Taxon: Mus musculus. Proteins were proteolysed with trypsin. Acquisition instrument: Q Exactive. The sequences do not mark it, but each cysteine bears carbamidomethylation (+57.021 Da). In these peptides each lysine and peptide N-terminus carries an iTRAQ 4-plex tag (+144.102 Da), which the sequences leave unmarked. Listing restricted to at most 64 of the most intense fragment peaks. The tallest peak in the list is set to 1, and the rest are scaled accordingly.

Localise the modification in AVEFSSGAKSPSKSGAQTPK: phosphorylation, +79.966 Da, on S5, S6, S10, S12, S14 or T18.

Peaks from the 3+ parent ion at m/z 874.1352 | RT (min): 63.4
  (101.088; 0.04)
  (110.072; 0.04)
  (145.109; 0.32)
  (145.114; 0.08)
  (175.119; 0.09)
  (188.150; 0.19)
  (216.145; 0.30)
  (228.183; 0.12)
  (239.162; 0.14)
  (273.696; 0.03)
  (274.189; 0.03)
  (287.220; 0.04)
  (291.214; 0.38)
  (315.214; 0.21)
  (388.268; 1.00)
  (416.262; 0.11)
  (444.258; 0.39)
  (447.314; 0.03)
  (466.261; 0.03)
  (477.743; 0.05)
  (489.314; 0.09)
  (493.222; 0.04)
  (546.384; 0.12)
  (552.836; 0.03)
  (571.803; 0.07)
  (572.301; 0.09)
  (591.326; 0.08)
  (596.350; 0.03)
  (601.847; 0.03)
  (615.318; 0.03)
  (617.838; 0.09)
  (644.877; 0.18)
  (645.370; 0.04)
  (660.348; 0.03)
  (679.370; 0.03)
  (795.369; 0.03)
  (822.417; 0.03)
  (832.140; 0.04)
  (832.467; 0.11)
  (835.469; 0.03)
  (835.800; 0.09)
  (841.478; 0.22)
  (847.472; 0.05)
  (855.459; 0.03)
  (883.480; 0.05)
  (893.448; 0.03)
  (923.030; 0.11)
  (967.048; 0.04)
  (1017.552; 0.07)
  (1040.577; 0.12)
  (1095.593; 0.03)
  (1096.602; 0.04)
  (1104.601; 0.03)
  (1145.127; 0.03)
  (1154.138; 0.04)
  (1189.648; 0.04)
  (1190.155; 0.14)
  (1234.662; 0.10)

The modification is placed on S10, which gives AVEFSSGAKS(ph)PSKSGAQTPK. ion(s): y9 2+ at 596.350 and y10 2+ at 644.877 | fits: S10 | does not fit: S12. b7 at 822.417 and b8 at 893.448 can be matched with the modification on S10, but not with it on S6. Placement on S10 fits y9 2+ at 596.350, y10 2+ at 644.877 and y7 at 832.467; placement on S14 does not.

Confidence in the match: 0.98
Assigned peaks:
  145.11 tag ion
  188.15 a1
  216.15 b1
  274.19 y1-NH3
  287.22 a2
  291.21 y1
  315.21 b2
  388.27 y2
  416.26 a3
  444.26 b3
  489.31 y3
  552.84 y8 2+
  591.33 b4
  596.35 y9 2+
  617.84 b10-H3PO4 2+
  644.88 y10 2+
  660.35 b5-H2O
  822.42 b7
  832.47 y7
  841.48 precursor-H3PO4 3+
  855.46 y12-H2O 2+
  893.45 b8
  923.03 y15-H3PO4 2+
  1017.55 b17-H3PO4 2+
  1104.60 y18-H3PO4 2+
  1154.14 y19-H3PO4 2+
  1234.66 b10-H3PO4